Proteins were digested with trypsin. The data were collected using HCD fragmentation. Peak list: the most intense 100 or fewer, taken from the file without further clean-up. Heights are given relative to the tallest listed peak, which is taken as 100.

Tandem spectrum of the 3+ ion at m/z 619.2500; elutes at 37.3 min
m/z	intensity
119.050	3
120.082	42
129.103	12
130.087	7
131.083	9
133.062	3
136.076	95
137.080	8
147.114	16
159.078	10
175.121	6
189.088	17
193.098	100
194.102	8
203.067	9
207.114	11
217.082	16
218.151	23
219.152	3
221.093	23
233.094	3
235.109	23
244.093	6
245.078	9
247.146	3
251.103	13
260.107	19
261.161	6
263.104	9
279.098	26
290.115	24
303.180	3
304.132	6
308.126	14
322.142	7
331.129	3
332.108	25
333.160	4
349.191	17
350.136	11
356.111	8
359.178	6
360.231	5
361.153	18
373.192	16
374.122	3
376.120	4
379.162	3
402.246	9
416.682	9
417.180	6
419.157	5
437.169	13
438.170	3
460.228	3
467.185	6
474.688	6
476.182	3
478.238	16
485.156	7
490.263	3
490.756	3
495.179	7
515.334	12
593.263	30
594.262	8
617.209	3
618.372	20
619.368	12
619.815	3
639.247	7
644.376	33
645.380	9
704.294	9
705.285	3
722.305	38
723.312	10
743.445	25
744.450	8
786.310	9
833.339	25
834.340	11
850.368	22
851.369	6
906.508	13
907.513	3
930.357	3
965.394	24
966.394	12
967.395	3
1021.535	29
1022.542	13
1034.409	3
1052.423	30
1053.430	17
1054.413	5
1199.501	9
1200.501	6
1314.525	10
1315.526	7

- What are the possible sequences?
  GYSAYDFSDQEDEMAK
Match probability: 0.99

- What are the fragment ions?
  Imm-F	120.08
y1-H2O	129.10
y1-NH3	130.09
SA-CO internal	131.08
Imm-Y	136.08
Imm-Y isotope	137.08
y1	147.11
SA internal	159.08
a2	193.10
a2 isotope	194.10
SD internal	203.07
AY-CO internal	207.11
ED-CO internal	217.08
y2	218.15
y2 isotope	219.15
b2	221.09
YS-H2O internal	233.09
AY internal	235.11
DQ internal	244.09
ED internal	245.08
YS internal	251.10
DF internal	263.10
YD internal	279.10
b3-H2O	290.12
YSA-H2O internal	304.13
b3	308.13
YSA internal	322.14
SDQ internal	331.13
y3	349.19
AYD internal	350.14
EDE-H2O internal	356.11
b4-H2O	361.15
EDE internal	374.12
DEM internal	376.12
b4	379.16
y7-H2O++	416.68
y7-H2O++ isotope	417.18
SAYD internal	437.17
SAYD internal isotope	438.17
y4-H2O	460.23
y8-NH3++	474.69
y4	478.24
y5	593.26
y5 isotope	594.26
b6-H2O	639.25
y6-H2O	704.29
y6-NH3	705.29
y6	722.31
y6 isotope	723.31
b7-H2O	786.31
y7-NH3	833.34
y7-NH3 isotope	834.34
y7	850.37
y7 isotope	851.37
y8	965.39
y8 isotope	966.39
y8 2nd isotope	967.40
y9-H2O	1034.41
y9	1052.42
y9 isotope	1053.43
y10	1199.50
y10 isotope	1200.50
y11	1314.53
y11 isotope	1315.53

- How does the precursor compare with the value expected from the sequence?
  From the calculated m/z, 619.2491, an error of +1.5 ppm follows.

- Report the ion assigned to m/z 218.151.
  m/z 218.151 is assigned as y2, that is, the last 2 residues (AK), charge 1+.